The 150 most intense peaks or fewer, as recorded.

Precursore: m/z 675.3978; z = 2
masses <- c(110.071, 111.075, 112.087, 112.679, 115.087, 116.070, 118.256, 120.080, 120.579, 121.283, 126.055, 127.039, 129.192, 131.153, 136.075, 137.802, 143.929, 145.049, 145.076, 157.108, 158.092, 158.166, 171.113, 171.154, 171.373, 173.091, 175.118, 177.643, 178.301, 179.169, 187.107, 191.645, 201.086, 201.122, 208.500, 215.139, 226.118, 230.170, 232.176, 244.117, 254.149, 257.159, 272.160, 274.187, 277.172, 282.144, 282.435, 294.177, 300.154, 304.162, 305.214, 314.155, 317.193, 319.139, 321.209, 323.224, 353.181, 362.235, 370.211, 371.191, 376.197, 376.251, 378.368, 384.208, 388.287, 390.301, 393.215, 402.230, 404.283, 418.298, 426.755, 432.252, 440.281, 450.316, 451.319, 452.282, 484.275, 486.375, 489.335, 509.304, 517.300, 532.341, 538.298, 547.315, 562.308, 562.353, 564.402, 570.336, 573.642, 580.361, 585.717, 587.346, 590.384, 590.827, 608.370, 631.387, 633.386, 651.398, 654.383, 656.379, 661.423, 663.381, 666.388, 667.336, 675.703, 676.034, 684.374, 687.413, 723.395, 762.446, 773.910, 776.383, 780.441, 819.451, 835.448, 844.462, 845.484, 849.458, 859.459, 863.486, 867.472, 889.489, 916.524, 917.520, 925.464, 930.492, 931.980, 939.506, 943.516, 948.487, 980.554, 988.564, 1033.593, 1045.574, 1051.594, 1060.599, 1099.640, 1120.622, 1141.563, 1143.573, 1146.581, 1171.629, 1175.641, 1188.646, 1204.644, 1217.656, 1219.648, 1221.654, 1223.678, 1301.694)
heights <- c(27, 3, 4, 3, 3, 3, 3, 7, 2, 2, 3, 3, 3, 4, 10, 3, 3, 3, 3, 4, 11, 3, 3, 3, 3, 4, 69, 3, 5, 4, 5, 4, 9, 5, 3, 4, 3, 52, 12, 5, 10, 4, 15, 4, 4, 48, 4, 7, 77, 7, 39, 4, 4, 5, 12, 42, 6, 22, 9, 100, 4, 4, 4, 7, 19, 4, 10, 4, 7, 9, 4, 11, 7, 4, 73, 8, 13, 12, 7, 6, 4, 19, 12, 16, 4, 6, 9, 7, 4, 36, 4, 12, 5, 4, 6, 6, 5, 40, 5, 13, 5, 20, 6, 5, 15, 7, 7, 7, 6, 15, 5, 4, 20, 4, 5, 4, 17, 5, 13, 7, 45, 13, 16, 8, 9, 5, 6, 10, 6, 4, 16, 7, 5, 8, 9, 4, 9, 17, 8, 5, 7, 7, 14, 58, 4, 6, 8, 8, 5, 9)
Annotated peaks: y1 +R (175.118); y3 +AA (317.193); y7 (687.413); y9 +AM (889.489); y10 +V (988.564); b1 +[TMTpro]-G (362.235); b3 +VA (532.341); b4 +M (663.381); b5 +V (762.446); b8 +TAV (1033.593); y1-H2O (157.108); y1-NH3 (158.092); y6-H2O (570.336); b6-H2O (845.484); b7-H2O (916.524); prec-H2O++ (666.388); imm. R-NH3 (112.087); cleaved tag (305.214); b7-H2O 13C (917.520)
Leading candidate: [TMTpro]-GVAMVTAVAAR [99%]
Molecular formula: C52[13C]7H105N15[15N]2O16S | Mass error: -0.8 ppm | Explained intensity: 17% | Cleavages seen: 7 of 10 | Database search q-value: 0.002 | Protein match: Hexokinase-3 (Hk3, Q3TRM8) | Protein's organism: Mus musculus | Order taken from the database: T6-V8

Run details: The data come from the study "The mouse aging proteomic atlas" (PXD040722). Sampled organism(s): Mus musculus. Sample conditions: strain: C57BL/6J; genotype: wild type; mixed in run: ages 6, 15, 24 and 30 months. The peptides result from digestion with trypsin. Mass spectrometer: Orbitrap Fusion Lumos.